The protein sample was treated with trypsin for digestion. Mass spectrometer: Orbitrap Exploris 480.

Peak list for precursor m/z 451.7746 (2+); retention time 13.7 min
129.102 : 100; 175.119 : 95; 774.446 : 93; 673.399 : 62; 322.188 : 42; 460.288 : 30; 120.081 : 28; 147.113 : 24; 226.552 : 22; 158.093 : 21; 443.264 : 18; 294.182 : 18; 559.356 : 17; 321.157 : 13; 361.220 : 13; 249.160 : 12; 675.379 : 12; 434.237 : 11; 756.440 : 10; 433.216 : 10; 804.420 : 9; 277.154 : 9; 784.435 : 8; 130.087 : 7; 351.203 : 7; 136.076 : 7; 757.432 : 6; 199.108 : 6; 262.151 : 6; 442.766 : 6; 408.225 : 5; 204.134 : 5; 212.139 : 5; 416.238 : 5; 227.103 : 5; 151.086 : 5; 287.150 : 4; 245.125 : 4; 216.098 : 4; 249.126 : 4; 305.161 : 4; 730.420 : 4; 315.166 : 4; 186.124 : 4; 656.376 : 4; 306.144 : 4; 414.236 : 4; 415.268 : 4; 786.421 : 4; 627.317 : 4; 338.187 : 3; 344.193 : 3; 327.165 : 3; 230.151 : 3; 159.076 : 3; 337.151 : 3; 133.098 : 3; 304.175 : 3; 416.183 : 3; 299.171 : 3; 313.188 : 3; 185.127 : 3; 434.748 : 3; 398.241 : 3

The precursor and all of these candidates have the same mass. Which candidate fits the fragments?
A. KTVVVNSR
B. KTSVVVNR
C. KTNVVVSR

KTNVVVSR, labeled C. Matched fragment ions of the b and y series: 5 for A, 4 for B and 10 for C.

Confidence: 99%
What each peak is:
y(1)-NH3	158.093
y(1)	175.119
b(2)-H2O	212.139
TN internal	216.098
b(2)	230.151
y(2)-NH3	245.125
y(2)	262.151
NVV internal	313.188
TNV internal	315.166
b(3)-NH3	327.165
b(3)	344.193
y(3)	361.220
TNVV internal	414.236
a(4)	415.268
p-H2O++	442.766
b(4)	443.264
y(4)	460.288
y(5)	559.356
y(6)-NH3	656.376
y(6)	673.399
y(7)-H2O	756.440
y(7)	774.446